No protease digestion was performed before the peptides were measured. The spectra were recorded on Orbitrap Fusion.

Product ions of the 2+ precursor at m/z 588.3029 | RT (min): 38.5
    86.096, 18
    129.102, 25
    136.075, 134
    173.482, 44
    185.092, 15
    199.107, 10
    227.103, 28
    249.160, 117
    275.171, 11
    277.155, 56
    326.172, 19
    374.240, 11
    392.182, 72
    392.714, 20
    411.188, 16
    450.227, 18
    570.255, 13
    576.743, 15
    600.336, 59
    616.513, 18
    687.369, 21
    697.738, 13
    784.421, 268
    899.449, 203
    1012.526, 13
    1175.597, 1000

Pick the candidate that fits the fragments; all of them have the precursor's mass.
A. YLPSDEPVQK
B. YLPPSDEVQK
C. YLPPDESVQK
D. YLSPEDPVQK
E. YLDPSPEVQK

Option E. For the b and y ions, the match counts are 7 for A, 6 for B, 6 for C, 6 for D and 11 for E.

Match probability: 0.99
Interpreted peaks:
precursor	1175.597
y7	784.421
y8	899.449
imm Y	136.075
a2	249.160
b3	392.182
y5	600.336
b2	277.155
internal PE	227.103
y1-H2O	129.102
y6	687.369
y7^2	392.714
internal LDP	326.172
y8^2	450.227
imm L/I	86.096
internal PSPE	411.188
internal PS	185.092
y9	1012.526
y2	275.171
y3	374.240
internal PE-CO	199.107